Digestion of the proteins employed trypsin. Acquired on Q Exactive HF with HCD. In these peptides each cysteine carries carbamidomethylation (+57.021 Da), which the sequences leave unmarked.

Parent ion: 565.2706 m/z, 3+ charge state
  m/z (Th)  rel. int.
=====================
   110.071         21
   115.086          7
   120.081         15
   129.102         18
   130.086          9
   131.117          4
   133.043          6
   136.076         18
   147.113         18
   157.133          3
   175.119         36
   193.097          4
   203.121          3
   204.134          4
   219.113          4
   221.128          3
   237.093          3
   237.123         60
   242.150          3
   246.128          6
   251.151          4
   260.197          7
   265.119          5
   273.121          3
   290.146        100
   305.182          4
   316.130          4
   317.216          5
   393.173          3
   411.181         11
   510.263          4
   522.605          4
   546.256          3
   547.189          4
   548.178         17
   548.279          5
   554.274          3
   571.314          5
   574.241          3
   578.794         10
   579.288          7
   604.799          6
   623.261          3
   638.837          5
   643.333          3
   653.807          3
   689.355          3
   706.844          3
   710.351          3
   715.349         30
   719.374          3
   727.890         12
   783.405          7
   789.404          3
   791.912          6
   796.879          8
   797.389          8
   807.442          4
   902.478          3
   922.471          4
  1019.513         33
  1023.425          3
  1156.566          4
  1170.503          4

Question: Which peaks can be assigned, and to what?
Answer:
147.113 → y1
260.197 → y2
204.134 → y3(2+)
807.442 → y7
922.471 → y8
1019.513 → y9
510.263 → y9(2+)
1156.566 → y10
578.794 → y10(2+)
715.349 → y12(2+)
796.879 → y13(2+)
265.119 → b2
129.102 → y1-H2O
130.086 → y1-NH3
706.844 → y12-NH3(2+)
237.123 → a2
219.113 → AF internal
251.151 → IH internal
273.121 → NSA internal
411.181 → CIH internal
110.071 → immonium H
120.081 → immonium F
133.043 → immonium C(cam)
136.076 → immonium Y

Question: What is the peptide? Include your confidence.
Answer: TYCIHPDQNSAFLK
Assignment confidence: 0.99

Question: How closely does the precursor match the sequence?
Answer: theoretical_mz=565.2716; error=-1.8 ppm.